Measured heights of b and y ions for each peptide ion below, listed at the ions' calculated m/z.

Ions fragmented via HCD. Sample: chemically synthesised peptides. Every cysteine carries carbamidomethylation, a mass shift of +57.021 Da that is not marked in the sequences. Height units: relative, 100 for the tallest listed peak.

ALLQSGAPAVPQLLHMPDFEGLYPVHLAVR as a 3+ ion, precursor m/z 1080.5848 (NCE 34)
175.1190[11] y1
185.1284[40] b2
298.2125[13] b3
345.2245[6] y3
426.2711[4] b4
458.3085[6] y4
513.3031[9] b5
595.3674[8] y5
641.3617[3] b7
791.4886[33] y7
806.9277[4] y14²⁺
940.9774[6] y16²⁺
954.5519[12] y8
997.5195[3] y17²⁺
1067.6360[6] y9
1124.6575[20] y10
1166.6172[30] y20²⁺
1216.1514[4] y21²⁺
1253.7001[6] y11
1300.1963[19] y23²⁺
1364.2256[4] y25²⁺
1400.7686[24] y12
1407.7416[7] y26²⁺
1515.7954[5] y13
1612.8481[100] y14
1743.8887[30] y15
1880.9476[23] y16
1994.0316[5] y17

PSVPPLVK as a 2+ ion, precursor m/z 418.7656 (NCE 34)
147.1128[17] y1
185.0921[26] b2
246.1812[9] y2
277.1891[2] y5²⁺
284.1605[4] b3
359.2653[3] y3
370.2393[2] y7²⁺
381.2133[9] b4
456.3181[20] y4
478.2660[2] b5
553.3708[100] y5
591.3501[6] b6
652.4392[8] y6
739.4713[12] y7

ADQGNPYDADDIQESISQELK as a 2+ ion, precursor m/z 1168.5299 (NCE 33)
147.1128[29] y1
187.0713[24] b2
260.1969[31] y2
315.1299[22] b3
486.1943[40] b5
604.3301[100] y5
717.4141[24] y6
804.4462[49] y7
933.4888[41] y8
1061.5474[31] y9
1174.6313[43] y10

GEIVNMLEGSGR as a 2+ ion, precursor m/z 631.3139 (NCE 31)
175.1190[81] y1
187.0713[43] b2
232.1404[17] y2
300.1554[67] b3
319.1725[3] y3
376.1939[36] y4
399.2238[6] b4
505.2365[34] y5
513.2667[2] b5
538.2819[7] y10²⁺
618.3206[42] y6
644.3073[6] b6
749.3610[42] y7
757.3913[4] b7
863.4040[100] y8
886.4339[1] b8
962.4724[46] y9
1030.4874[2] b10
1075.5564[10] y10

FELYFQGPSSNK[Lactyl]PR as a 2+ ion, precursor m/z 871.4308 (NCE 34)
175.1190[10] y1
272.1717[16] y2
277.1183[75] b2
390.2024[29] b3
429.2274[1] y7²⁺
472.2878[5] y3
521.7675[1] y9²⁺
553.2657[3] b4
586.3307[4] y4
673.3628[5] y5
760.3948[3] y6
784.3750[1] b13²⁺
857.4476[38] y7
914.4690[100] y8
1042.5276[49] y9
1189.5961[53] y10
1352.6593[21] y11
1465.7434[5] y12

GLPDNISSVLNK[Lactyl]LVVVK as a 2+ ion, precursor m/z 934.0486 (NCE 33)
147.1128[22] y1
171.1128[6] b2
246.1812[14] y2
345.2496[29] y3
444.3181[25] y4
497.2354[6] b5
557.4021[10] y5
610.3195[7] b6
757.5182[9] y6
848.9958[8] y15²⁺
871.5612[25] y7
984.6452[40] y8
1083.7136[14] y9
1170.7456[38] y10
1257.7777[100] y11
1370.8617[11] y12
1484.9047[4] y13
1599.9316[6] y14

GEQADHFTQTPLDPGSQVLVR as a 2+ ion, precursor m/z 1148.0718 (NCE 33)
175.1190[6] y1
187.0713[1] b2
274.1874[2] y2
315.1299[3] b3
386.1670[1] b4
387.2714[2] y3
486.3398[1] y4
501.1940[1] b5
614.3984[1] y5
638.2529[14] b6
701.4304[1] y6
758.4519[1] y7
785.3213[13] b7
855.5047[100] y8
886.3690[6] b8
897.9785[2] y16²⁺
970.5316[3] y9
1014.4276[7] b9
1083.6157[1] y10
1115.4752[6] b10
1180.6685[22] y11
1281.7162[7] y12
1325.6121[2] b12
1409.7747[3] y13
1440.6390[11] b13
1510.8224[10] y14
1657.8907[3] y15

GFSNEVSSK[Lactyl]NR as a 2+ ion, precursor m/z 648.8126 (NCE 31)
175.1190[11] y1
205.0972[22] b2
289.1619[9] y2
292.1292[8] b3
332.1747[1] y5²⁺
381.7089[1] y6²⁺
406.1721[3] b4
489.2780[9] y3
503.2516[4] y8²⁺
535.2147[10] b5
546.7676[1] y9²⁺
576.3100[22] y4
620.3018[1] y10²⁺
634.2831[5] b6
663.3420[100] y5
762.4105[54] y6
891.4531[20] y7
1005.4960[11] y8
1008.4633[1] b9
1092.5280[15] y9
1122.5062[1] b10

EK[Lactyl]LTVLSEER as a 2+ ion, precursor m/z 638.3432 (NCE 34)
175.1190[20] y1
304.1616[17] y2
330.1660[34] b2
433.2041[5] y3
443.2500[9] b3
520.2361[34] y4
544.2977[2] b4
633.3203[62] y5
732.3887[45] y6
833.4363[100] y7
946.5204[97] y8
1146.6365[1] y9

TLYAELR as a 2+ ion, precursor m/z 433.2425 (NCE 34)
175.1190[40] y1
215.1390[20] b2
288.2030[34] y2
417.2456[9] y3
449.2395[4] b4
488.2827[30] y4
651.3461[100] y5
764.4301[3] y6

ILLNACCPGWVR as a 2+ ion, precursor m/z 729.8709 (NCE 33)
175.1190[70] y1
227.1754[70] b2
454.3024[9] b4
467.7047[7] y7²⁺
614.3409[43] y5
774.3716[43] y6
934.4022[70] y7
1005.4393[57] y8
1119.4823[100] y9
1232.5663[48] y10

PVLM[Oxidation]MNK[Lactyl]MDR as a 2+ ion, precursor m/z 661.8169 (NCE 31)
175.1190[100] y1
197.1284[93] b2
290.1459[19] y2
310.2125[23] b3
421.1864[20] y3
457.2479[17] b4
507.2143[6] y7²⁺
517.2476[3] b8²⁺
563.7563[2] y8²⁺
613.2905[3] y9²⁺
621.3025[20] y4
735.3454[15] y5
866.3859[32] y6
902.4474[1] b7
1013.4213[23] y7
1126.5054[50] y8
1225.5737[12] y9

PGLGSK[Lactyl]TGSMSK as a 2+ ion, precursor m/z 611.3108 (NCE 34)
147.1128[33] y1
155.0815[100] b2
234.1448[33] y2
268.1656[23] b3
325.1870[10] b4
357.1951[4] b7²⁺
365.1853[14] y3
412.2191[4] b5
429.2218[2] b9²⁺
452.2173[13] y4
477.7317[2] y9²⁺
509.2388[28] y5
562.7844[2] y11²⁺
610.2865[44] y6
612.3351[24] b6
713.3828[3] b7
770.4043[3] b8
810.4026[18] y7
897.4346[24] y8
954.4561[88] y9
988.4768[3] b10
1067.5402[27] y10
1124.5616[78] y11

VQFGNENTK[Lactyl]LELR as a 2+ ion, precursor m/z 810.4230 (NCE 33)
175.1190[19] y1
228.1343[67] b2
288.2030[28] y2
375.2027[5] b3
417.2456[20] y3
432.2242[1] b4
530.3297[23] y4
546.2671[1] b5
675.3097[1] b6
696.8595[2] y11²⁺
730.4457[20] y5
831.4935[22] y6
945.5364[42] y7
1074.5790[22] y8
1188.6219[18] y9
1245.6433[63] y10
1392.7118[100] y11
1520.7704[1] y12